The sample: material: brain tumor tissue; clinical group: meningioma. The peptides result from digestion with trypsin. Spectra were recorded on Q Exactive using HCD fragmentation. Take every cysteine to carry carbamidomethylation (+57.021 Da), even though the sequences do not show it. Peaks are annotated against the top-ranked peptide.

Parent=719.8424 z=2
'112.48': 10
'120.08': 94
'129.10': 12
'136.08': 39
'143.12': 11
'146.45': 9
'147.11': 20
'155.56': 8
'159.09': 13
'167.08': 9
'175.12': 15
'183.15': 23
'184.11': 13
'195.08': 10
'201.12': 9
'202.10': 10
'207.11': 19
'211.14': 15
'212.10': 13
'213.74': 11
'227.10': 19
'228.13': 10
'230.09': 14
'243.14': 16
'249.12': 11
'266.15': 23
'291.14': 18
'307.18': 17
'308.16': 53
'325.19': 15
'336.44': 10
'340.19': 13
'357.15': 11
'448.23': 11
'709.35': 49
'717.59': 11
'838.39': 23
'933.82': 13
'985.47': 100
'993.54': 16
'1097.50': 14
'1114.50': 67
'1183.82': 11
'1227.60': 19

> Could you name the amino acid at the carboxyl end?
That is arginine (R).

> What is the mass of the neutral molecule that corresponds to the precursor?
1437.670 Da = 2 × (m/z − 1.00728).

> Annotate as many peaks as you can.
985.47 y7, 120.08 imm F, 1114.50 y8, 308.16 b3-NH3, 709.35 y5, 838.39 y6, 183.15 int PL-CO, 1227.60 y9, 307.18 b3-H2O, 243.14 int LE, 175.12 y1, 325.19 b3, 211.14 int PL, 212.10 b2, 340.19 int PLE, 159.09 imm W, 184.11 a2, 448.23 y3, 195.08 b2-NH3

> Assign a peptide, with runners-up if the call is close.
{"NPLEFENFSWR": 0.99}